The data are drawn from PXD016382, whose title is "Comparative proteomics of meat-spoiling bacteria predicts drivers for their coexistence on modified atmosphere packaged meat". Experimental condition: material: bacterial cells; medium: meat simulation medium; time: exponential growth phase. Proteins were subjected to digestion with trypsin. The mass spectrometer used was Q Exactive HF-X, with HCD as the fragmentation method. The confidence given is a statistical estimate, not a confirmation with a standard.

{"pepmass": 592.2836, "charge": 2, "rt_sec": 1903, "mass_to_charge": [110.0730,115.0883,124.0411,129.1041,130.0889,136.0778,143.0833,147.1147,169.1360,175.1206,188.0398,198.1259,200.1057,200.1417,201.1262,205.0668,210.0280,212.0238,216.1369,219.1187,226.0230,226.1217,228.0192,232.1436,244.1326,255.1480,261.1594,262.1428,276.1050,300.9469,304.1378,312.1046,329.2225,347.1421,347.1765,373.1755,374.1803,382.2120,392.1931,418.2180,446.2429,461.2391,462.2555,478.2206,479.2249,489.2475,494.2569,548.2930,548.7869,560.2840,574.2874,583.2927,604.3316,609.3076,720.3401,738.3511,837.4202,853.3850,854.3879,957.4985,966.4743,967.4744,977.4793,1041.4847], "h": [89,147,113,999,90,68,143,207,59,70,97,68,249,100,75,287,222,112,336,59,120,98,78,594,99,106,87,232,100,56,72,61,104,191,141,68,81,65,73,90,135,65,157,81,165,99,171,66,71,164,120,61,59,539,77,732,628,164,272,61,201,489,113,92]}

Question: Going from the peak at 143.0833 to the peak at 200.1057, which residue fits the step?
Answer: The residue mass of glycine (G) is 57.0215, which matches the gap of 57.0224.

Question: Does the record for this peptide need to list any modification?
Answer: Yes. Modification(s): oxidation on M4.

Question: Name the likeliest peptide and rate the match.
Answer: AAGM[Oxidation]VEYVDGR
Probability: 0.99
Runners-up: none close

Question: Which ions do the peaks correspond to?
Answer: 175.1206 [y1+ +R] | 232.1436 [y2+ +G] | 446.2429 [y4+ +VD] | 609.3076 [y5+ +Y] | 738.3511 [y6+ +E] | 837.4202 [y7+ +V] | 1041.4847 [y9+ +GM[Oxidation]] | 143.0833 [b2+ +AA] | 200.1057 [b3+ +G] | 347.1421 [b4+ +M[Oxidation]] | 720.3401 [y6-H2O+] | 977.4793 [y9-CH4SO+] | 382.2120 [b5-CH4SO+] | 115.0883 [a2+] | 560.2840 [p-CH4SO++] | 276.1050 [AGM[Oxidation] internal] | 304.1378 [GM[Oxidation]V internal] | 136.0778 [Imm-Y]

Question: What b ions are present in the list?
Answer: b2, b3 and b4.

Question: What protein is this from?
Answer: DNA-directed RNA polymerase subunit beta (rpoB, A0AB35G0Y6, Leuconostoc gelidum), residues 684 to 694 (shared; other genes: 1).

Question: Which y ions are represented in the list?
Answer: y1, y2, y4, y5, y6, y7 and y9.